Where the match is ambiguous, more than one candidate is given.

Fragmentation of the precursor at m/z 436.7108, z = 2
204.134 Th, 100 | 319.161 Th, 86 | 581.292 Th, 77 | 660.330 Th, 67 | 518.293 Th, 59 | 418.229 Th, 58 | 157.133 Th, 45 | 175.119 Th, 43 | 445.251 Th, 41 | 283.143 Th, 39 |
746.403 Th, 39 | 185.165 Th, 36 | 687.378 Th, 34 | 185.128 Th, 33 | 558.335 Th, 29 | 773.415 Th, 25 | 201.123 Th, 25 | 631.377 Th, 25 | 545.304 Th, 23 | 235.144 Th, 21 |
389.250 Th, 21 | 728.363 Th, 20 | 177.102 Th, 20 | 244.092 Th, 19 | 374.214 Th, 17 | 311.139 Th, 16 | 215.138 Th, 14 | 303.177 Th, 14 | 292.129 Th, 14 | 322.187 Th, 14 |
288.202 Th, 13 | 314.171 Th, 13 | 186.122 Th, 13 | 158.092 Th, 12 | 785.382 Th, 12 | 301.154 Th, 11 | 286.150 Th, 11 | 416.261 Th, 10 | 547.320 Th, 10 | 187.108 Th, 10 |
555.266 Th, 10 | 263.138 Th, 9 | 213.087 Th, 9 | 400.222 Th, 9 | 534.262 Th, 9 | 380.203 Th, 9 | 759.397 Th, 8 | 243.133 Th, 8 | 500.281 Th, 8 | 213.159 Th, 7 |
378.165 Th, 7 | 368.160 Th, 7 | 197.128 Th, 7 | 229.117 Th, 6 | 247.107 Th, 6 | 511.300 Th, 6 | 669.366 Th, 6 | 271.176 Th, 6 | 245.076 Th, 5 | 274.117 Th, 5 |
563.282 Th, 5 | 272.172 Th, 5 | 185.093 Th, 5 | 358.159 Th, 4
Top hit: SGFYVDGK
Estimated probability: 99%
Modifications: none | Matched intensity: 32% | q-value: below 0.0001 | From protein: Peptidoglycan binding domain protein (SPO1354, Q5LTQ9) | Protein positions: 446-453 | Protein's organism: Ruegeria pomeroyi | Measured neutral mass: 871.407 Da | Residues whose order the peaks leave open: G7-K8
Peak identities:
- y2-H2O, 186.122
- y2-NH3, 187.108
- y2, 204.134
- b3-H2O, 274.117
- b3, 292.129
- y3-H2O, 301.154
- y3, 319.161
- int(GFY), 368.160
- int(YVD), 378.165
- y4-H2O, 400.222
- y4, 418.229
- y5-H2O, 563.282
- y5, 581.292
- y6, 728.363
- y7, 785.382
Further peaks fit a co-eluting peptide: VLDELQR (2+, m/z 436.74): y1 175.119, b2 213.159, y2 303.177, y3 416.261, y4 545.304, y5 660.330, y6 773.415

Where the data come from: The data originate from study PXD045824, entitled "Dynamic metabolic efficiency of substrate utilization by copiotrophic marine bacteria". The study covers Alteromonas macleodii and Ruegeria pomeroyi DSS-3. Protein extracts, tryptic digest; trap and C18 Reprosil-Gold nanoLC column, 190 min formic acid/acetonitrile gradient; Orbitrap Fusion, orbitrap MS1 at 240000 resolution, data-dependent ion-trap MS/MS, label-free. Conditions of this sample: strain: DSS-3; material: cells; medium: acetate. Digestion was done with trypsin. The mass spectrometer was Orbitrap Fusion.